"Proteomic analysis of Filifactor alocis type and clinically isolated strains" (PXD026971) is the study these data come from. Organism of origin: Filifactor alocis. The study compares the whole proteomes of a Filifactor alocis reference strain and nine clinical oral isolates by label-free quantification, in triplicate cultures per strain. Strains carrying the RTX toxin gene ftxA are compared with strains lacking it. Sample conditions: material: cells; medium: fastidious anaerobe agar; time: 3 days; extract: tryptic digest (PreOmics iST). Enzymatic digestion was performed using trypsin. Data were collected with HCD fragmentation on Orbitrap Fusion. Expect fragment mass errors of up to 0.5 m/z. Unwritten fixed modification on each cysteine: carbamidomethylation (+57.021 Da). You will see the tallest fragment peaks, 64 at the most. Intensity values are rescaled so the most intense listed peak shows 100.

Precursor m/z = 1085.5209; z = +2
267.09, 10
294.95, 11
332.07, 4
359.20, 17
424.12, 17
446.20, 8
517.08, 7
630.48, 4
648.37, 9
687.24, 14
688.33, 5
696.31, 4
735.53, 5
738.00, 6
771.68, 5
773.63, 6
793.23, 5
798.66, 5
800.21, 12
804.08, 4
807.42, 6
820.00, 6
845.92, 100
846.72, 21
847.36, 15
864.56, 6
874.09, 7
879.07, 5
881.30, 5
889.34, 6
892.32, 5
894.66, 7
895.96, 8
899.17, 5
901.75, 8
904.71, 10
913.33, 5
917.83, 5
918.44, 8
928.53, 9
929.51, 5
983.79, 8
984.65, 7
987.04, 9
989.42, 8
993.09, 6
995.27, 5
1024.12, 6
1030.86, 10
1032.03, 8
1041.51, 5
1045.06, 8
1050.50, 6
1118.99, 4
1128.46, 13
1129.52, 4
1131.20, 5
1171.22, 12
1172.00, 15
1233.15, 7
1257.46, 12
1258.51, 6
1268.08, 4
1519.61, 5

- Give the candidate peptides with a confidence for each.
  {"M[+15.9949]FELDNFESIQIGLASPDK": 0.99}

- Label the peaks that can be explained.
  y3 (359.20) | y4 (446.20) | y5 (517.08) | y7 (687.24) | y8 (800.21) | y9 (928.53) | y10 (1041.51) | y11 (1128.46) | y12 (1257.46) | b2 (294.95) | b3 (424.12) | b7 (913.33) | a2 (267.09) | y7 13C (688.33) | y9 13C (929.51) | y12 13C (1258.51)

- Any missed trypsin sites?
  No missed cleavages.

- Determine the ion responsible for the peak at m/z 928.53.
  The ion y9 accounts for m/z 928.53: the last 9 residues (QIGLASPDK), charge 1+.

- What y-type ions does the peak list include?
  y3, y4, y5, y7, y8, y9, y10, y11 and y12.

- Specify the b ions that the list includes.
  b2, b3 and b7.